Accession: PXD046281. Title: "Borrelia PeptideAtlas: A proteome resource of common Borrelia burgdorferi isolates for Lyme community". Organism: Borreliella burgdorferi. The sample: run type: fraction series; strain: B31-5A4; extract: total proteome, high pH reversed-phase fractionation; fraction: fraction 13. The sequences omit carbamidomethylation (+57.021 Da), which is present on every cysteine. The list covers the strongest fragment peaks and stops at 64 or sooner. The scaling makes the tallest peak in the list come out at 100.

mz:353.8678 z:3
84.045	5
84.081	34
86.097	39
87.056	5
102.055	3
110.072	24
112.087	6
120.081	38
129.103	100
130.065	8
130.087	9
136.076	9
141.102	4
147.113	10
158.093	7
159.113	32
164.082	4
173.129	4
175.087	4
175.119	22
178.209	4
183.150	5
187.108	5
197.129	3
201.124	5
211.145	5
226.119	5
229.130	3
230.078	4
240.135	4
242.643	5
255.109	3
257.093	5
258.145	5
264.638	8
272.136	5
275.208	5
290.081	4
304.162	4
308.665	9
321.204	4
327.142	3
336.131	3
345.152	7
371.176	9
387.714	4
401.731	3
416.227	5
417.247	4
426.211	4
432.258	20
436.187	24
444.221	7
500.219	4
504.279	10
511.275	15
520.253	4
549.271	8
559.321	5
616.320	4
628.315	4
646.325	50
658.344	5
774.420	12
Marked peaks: Imm-E-18 at 84.05 | Imm-K-17 at 84.08 | Imm-L/I at 86.10 | Imm-E at 102.06 | y1-18 at 129.10 | y1-17 at 130.09 | y1 at 147.11 | a2 at 159.11 | b2 at 187.11 | y2-18 at 258.15 | int PIC at 371.18 | y6^2 at 387.71 | y3 at 436.19 | int PICE at 500.22 | y4 at 549.27 | y5-18 at 628.32 | y5 at 646.33 | y6 at 774.42
Candidates, best first:
1. VSVKPICEK | confident, 99%
PTMs: only the fixed ones | Monoisotopic mass: 1058.5794 Da | Bonds covered: 6 of 8 | Order taken from the database: V1-S2, C7-E8